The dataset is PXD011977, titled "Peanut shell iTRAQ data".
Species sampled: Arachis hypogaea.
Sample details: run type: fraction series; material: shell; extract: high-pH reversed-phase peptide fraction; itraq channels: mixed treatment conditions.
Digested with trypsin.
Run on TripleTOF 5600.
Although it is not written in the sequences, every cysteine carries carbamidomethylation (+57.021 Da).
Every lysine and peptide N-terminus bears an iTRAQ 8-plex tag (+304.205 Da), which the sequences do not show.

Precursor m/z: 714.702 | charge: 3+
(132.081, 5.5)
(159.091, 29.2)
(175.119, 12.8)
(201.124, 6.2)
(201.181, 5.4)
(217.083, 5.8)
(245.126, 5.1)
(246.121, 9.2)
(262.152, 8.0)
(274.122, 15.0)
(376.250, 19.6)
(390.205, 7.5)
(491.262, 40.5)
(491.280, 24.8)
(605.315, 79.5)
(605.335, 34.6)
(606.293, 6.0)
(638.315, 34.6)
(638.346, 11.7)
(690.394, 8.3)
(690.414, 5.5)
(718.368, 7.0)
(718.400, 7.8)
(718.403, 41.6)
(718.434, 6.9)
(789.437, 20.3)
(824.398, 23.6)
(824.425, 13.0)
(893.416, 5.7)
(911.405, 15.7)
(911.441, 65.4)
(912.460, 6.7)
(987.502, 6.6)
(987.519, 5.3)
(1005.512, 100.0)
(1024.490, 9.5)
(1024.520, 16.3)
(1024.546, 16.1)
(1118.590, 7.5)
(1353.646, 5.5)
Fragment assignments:
175.12 → y1 +R
262.15 → y2 +S
390.21 → y3 +Q
491.26 → y4 +T
638.32 → y5 +F
824.40 → y6 +W
911.44 → y7 +S
1024.52 → y8 +L
376.25 → b1 +A
491.28 → b2 +D
605.32 → b3 +N
718.40 → b4 +L
789.44 → b5 +A
1005.51 → b7 +TD
1118.59 → b8 +I
245.13 → y2-NH3
893.42 → y7-H2O
987.50 → b7-H2O
201.12 → LS internal
217.08 → TD internal
159.09 → immonium W
Interpretation: ADNLATDILSWFTQSR 99%
PTMs: only the fixed ones; Elemental formula: C88[13C]7H148N25[15N]O30; Theoretical neutral mass: 2141.1060 Da; Matched intensity: 74%; Backbone bonds with an ion: 14 of 15; Precursor neutral mass: 2141.084 Da